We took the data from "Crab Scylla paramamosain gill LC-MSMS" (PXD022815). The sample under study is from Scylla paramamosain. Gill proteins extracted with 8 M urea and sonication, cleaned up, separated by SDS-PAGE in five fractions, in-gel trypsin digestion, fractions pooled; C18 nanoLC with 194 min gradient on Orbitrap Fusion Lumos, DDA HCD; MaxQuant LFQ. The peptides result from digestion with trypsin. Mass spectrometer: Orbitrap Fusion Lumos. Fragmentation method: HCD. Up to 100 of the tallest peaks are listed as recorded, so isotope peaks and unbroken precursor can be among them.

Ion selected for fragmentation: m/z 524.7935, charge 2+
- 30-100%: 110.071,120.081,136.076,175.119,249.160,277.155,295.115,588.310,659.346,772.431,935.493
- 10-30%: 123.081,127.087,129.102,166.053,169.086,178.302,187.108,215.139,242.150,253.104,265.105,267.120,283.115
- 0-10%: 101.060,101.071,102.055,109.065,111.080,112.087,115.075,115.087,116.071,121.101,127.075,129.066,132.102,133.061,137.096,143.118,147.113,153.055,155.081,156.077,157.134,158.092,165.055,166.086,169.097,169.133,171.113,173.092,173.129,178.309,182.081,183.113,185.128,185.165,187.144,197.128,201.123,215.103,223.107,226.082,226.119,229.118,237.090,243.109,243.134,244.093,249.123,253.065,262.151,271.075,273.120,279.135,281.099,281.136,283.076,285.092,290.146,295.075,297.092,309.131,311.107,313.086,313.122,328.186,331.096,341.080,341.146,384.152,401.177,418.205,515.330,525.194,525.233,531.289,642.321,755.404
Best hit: IYLAGLQDR
Conf.: confident, 99%
Competing matches: none
Mods: none
Elemental formula: C47H77N13O14
Share of listed intensity explained: 50%
Backbone bonds with an ion: 8 of 8
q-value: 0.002
Protein match: Malic enzyme (O3P69_009374, A0AAW0SV84)
Location: 107-115
Measured neutral mass: 1047.572 Da
Specificity: one end was not made by the enzyme
Residues the ladder does not order: none
Assignments:
101.071,imm Q
112.087,imm R-NH3
129.066,AG internal
136.076,imm Y
143.118,GL-CO internal
157.134,LA-CO internal
158.092,y1-NH3+
171.113,GL internal
175.119,y1+
185.128,LA internal
242.150,LQ internal
244.093,QD internal
249.160,a2+
273.120,y2-NH3+
277.155,b2+
290.146,y2+
401.177,y3-NH3+
418.205,y3+
531.289,y4+
588.310,y5+
642.321,y6-NH3+
659.346,y6+
755.404,y7-NH3+
772.431,y7+
935.493,y8+